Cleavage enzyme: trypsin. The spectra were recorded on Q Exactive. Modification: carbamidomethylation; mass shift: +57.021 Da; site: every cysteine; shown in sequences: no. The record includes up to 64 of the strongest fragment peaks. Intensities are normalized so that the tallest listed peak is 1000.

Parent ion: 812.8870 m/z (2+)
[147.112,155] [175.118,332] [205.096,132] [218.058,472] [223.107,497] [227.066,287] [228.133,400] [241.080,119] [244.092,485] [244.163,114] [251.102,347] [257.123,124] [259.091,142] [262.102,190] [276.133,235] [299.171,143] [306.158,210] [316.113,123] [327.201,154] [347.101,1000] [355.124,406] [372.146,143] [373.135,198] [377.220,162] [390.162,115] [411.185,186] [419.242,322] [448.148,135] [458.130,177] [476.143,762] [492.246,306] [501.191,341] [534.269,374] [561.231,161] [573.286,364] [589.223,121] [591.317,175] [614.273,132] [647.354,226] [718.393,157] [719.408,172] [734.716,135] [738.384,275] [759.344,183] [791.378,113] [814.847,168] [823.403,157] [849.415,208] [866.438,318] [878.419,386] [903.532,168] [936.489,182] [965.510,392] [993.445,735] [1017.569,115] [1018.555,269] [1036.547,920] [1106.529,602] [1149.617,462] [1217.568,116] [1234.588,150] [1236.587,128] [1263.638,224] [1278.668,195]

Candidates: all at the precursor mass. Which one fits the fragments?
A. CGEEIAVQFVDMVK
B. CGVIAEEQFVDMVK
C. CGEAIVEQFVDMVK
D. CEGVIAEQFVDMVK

Candidate A.

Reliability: 99%
Identified fragments: 347.101 -> b3, 1036.547 -> y9, 476.143 -> b4, 218.058 -> b2, 1149.617 -> y10, 965.510 -> y8, 866.438 -> y7, 492.246 -> y4, 738.384 -> y6, 849.415 -> y7-NH3, 1278.668 -> y11, 458.130 -> b4-H2O, 591.317 -> y5, 377.220 -> y3, 561.231 -> a5, 147.112 -> y1, 299.171 -> int(AVQ), 448.148 -> a4, 316.113 -> int(GEE), 589.223 -> b5